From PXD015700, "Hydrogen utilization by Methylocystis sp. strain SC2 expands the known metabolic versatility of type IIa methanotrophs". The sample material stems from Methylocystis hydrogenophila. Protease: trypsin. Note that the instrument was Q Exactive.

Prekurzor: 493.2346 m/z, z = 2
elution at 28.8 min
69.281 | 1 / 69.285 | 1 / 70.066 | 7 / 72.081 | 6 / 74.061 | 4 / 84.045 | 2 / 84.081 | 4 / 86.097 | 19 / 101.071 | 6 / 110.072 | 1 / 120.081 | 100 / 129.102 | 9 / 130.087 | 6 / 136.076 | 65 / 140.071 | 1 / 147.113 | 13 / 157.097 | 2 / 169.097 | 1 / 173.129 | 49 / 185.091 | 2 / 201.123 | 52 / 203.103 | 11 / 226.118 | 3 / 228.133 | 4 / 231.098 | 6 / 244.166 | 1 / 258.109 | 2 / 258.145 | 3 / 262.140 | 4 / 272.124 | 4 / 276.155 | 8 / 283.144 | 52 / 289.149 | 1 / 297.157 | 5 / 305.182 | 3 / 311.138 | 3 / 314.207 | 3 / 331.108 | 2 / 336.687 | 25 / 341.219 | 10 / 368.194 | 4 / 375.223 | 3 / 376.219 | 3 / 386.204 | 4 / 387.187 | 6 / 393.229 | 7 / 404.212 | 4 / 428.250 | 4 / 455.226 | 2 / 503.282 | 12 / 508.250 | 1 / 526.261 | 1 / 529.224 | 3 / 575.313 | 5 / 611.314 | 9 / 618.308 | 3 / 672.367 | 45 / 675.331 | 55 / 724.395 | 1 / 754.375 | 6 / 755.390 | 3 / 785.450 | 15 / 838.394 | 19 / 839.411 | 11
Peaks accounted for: {"immonium V": 72.081, "immonium E-H2O": 84.045, "immonium K-NH3": 84.081, "immonium Q": 101.071, "immonium F": 120.081, "y1-H2O": 129.102, "y1-NH3": 130.087, "immonium Y": 136.076, "y1": 147.113, "internal VQ": 228.133, "internal QE": 258.109, "y2-H2O": 258.145, "internal GDV": 272.124, "y2": 276.155, "a2": 283.144, "b2": 311.138, "y3-H2O": 386.204, "y3-NH3": 387.187, "y3": 404.212, "y4": 503.282, "y5": 618.308, "y6": 675.331, "y7": 838.394}
Candidates, best first:
* FYGDVQEK (confident, 99%)
Formula: C45H64N10O15; Theoretical neutral mass: 984.4553 Da; Error: -0.6 ppm; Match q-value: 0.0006; Observed mass: 984.455 Da; Order not fixed by the main ion series: none
Likely interfering peptide: TVLPAQASAK (2+), giving b2 201.123, y3 305.182, b3 314.207, y4 376.219, y6 575.313, y7 672.367, y8 785.450